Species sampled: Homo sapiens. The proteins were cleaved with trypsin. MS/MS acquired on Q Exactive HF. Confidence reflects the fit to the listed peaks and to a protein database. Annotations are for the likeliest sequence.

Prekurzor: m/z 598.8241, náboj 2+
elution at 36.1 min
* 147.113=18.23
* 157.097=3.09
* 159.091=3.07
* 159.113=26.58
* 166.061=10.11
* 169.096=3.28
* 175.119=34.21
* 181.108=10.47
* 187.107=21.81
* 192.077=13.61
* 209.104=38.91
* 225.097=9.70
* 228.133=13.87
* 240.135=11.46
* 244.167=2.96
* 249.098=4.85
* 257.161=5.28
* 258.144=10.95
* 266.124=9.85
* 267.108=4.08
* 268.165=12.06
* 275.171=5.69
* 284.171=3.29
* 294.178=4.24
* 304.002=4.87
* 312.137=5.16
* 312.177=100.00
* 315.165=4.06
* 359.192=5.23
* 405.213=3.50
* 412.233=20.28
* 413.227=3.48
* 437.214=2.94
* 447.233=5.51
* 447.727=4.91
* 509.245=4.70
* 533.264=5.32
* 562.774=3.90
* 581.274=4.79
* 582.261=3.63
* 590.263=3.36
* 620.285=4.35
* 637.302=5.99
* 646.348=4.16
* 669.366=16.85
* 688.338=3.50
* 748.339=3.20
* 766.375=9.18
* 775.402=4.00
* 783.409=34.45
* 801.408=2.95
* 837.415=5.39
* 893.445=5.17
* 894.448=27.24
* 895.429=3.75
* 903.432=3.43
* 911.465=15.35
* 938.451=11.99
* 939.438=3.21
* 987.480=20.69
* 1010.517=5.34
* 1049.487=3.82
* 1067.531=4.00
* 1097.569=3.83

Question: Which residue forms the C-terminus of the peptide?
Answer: K, that is, lysine.

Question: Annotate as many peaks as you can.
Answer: [(147.113, "y1"), (275.171, "y2"), (412.233, "y3"), (669.366, "y6"), (783.409, "y7"), (911.465, "y8"), (1097.569, "y10"), (187.107, "b2"), (257.161, "y2-H2O"), (258.144, "y2-NH3"), (766.375, "y7-NH3"), (894.448, "y8-NH3"), (447.233, "y8-H2O++"), (447.727, "y8-NH3++"), (169.096, "b2-H2O"), (268.165, "b3-H2O"), (159.113, "a2"), (315.165, "internal SVQ")]

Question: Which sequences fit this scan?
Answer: VSVQNGSIHQK
How sure: almost certain, 99%

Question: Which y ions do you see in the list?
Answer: y1, y2, y3, y6, y7, y8 and y10.